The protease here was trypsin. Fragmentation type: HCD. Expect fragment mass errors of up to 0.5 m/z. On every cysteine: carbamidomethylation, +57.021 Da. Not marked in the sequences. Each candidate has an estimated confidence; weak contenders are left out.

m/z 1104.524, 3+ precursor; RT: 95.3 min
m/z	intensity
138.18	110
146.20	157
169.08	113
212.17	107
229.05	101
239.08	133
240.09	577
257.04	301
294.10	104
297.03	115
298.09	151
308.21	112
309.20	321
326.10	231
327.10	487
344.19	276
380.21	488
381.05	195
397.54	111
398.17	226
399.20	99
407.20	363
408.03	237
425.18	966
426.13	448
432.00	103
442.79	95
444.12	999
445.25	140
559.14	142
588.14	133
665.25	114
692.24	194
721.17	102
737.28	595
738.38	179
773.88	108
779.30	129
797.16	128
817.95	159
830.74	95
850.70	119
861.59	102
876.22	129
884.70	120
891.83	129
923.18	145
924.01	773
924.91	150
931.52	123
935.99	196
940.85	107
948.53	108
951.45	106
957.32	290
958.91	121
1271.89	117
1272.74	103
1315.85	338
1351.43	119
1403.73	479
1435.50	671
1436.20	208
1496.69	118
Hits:
  QQSVPAASSYDSPM(ox)PPSM(ox)EDRAPLPPVPAEK, probability 0.90
Modified residues: oxidation on M14 and oxidation on M18
Calculated monoisotopic mass: 3310.5486 Da
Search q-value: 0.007
Annotation: 444.12 y4, 425.18 b4-H2O, 924.01 y17++, 1435.50 y27++, 737.28 y7, 240.09 b2-NH3, 327.10 b3-NH3, 1315.85 y24++, 257.04 b2, 957.32 y27+++, 344.19 b3, 326.10 b3-H2O, 738.38 y7 M+1, 817.95 y15-H2O++, 445.25 y4 M+1, 239.08 b2-H2O, 1351.43 y25++, 1271.89 y23++, 665.25 b7-NH3 or y18+++, 229.05 a2, 830.74 b16++